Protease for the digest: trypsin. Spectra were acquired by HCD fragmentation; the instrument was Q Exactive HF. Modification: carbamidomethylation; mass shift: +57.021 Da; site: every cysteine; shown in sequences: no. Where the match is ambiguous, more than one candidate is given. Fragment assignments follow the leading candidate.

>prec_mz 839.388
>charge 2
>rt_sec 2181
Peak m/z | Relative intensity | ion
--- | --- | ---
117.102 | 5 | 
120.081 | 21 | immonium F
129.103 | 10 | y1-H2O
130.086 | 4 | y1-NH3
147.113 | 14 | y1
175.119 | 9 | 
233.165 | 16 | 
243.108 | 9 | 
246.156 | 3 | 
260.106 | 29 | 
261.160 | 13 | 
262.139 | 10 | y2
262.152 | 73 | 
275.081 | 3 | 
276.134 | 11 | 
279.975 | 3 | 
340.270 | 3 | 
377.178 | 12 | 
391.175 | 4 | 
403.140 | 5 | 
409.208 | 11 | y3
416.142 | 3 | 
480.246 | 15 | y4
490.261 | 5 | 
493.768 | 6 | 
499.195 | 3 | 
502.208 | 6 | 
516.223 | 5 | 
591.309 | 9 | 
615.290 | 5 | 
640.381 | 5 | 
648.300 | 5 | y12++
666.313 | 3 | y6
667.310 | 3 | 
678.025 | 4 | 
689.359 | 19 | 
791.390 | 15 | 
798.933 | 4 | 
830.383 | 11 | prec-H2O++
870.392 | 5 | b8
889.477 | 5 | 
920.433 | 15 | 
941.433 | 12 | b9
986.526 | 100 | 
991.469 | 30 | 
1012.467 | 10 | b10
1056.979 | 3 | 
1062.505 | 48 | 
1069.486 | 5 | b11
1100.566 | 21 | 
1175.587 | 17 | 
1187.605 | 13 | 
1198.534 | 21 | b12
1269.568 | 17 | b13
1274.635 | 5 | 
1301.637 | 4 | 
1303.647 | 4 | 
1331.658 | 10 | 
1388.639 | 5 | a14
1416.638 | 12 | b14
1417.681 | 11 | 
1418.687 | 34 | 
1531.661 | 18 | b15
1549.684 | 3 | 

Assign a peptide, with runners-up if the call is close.
[Gln->pyro-Glu]-QLGTTRDDAAGEAFDK
P(correct): 99%
Probably co-isolated: LFSGSSNPSLSQEVAR (2+, m/z 839.92): y1 175.119, y2 246.156, b2 261.160, y6 689.359, y8 889.477, y9 986.526, y10 1100.566, y11 1187.605, y12 1274.635, y13 1331.658, y14 1418.687